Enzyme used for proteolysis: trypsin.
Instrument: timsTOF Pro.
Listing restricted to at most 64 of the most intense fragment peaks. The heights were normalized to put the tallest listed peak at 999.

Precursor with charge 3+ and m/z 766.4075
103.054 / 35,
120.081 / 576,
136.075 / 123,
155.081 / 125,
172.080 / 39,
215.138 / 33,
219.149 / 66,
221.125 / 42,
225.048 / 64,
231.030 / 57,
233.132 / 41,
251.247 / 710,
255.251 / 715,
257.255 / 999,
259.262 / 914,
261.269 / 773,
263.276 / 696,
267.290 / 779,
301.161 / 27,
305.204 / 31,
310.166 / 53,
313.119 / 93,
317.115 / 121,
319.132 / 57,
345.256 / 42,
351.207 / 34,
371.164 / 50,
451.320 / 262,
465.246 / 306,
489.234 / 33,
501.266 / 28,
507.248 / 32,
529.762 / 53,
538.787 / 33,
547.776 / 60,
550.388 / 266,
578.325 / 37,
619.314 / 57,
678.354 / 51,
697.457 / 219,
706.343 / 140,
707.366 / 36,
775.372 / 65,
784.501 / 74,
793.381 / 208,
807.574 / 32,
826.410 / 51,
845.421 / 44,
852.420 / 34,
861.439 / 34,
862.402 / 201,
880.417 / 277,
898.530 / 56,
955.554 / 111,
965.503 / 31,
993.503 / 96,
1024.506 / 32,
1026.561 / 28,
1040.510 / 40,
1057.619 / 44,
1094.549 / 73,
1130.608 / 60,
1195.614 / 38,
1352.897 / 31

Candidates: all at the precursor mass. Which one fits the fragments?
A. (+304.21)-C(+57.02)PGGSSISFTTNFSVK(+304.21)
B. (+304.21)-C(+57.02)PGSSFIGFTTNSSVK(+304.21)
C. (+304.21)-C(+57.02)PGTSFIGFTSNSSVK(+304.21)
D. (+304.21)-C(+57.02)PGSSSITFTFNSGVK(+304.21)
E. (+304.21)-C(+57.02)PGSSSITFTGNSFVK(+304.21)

E, that is, (+304.21)-C(+57.02)PGSSSITFTGNSFVK(+304.21).

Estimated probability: 0.99
Matched peaks:
120.08  imm F
451.32  y1
465.25  b1
550.39  y2
619.31  b3
678.35  a4
697.46  y3
706.34  b4
775.37  b5-H2O
793.38  b5
852.42  a6
862.40  b6-H2O
880.42  b6
898.53  y5
955.55  y6
965.50  a7
993.50  b7
1094.55  b8